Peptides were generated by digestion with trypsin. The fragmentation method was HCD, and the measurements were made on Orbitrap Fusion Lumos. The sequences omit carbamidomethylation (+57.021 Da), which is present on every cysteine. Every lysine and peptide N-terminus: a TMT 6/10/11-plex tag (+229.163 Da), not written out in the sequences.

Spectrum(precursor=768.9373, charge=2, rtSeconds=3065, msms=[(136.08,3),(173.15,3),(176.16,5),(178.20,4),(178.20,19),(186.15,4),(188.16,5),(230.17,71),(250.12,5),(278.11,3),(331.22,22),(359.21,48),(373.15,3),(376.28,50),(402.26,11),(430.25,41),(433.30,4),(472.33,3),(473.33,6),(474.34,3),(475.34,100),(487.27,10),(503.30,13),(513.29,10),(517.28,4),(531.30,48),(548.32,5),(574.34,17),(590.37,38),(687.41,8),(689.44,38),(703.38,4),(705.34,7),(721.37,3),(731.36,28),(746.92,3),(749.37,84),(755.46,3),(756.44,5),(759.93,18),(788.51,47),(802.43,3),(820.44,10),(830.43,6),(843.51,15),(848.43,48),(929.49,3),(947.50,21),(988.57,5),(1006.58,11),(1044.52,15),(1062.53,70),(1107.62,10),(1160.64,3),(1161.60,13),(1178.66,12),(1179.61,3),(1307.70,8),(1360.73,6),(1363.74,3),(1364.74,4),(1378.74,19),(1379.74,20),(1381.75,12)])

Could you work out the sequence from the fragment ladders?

Precursor m/z 768.9373, charge 2+, neutral mass 1535.860 Da.

y series, read from the C-terminus, starting from water plus a proton (19.018):
y1 376.28: +357.26 = K(+229.16)
y2 475.34: +99.06 = V
y3 590.37: +115.03 = D
y4 689.44: +99.07 = V
y5 788.51: +99.07 = V
y 1006.58: +218.07 = a gap that could be A + M(+15.99), or M + S
y 1107.62: +101.04 = T
y 1178.66: +71.04 = A
Difference between MH+ and the last y ion: 358.21 = E with the terminal +229.16

b ladder, starting at 1.007 for a proton, read from the N-terminus:
b1 359.21: +358.20 = E with the terminal +229.16
b2 430.25: +71.04 = A
b3 531.30: +101.05 = T
b 749.37: +218.07 = a gap that could be A + M(+15.99), or M + S
b 848.43: +99.06 = V
b 947.50: +99.07 = V
b 1062.53: +115.03 = D
b 1161.60: +99.07 = V
Step from the last b ion to MH+ less water: 357.26 = K(+229.16)

From these steps alone: EAT<218.07>VVDVK.

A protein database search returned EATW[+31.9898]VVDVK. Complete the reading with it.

218.07 Da is W[+31.9898], whose residues add up to 218.069.
Whole peptide: calculated 1535.860 Da, measured 1535.860.

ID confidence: highly likely
Peak assignments:
376.28  y1
475.34  y2
590.37  y3
689.44  y4
788.51  y5
1006.58  y6
1107.62  y7
1178.66  y8
359.21  b1
430.25  b2
531.30  b3
749.37  b4
848.43  b5
947.50  b6
1062.53  b7
1161.60  b8
988.57  y6-H2O
1160.64  y8-H2O
513.29  b3-H2O
731.36  b4-H2O
830.43  b5-H2O
929.49  b6-H2O
1044.52  b7-H2O
331.22  a1
402.26  a2
503.30  a3
721.37  a4
820.44  a5
759.93  p-H2O²⁺
230.17  tag ion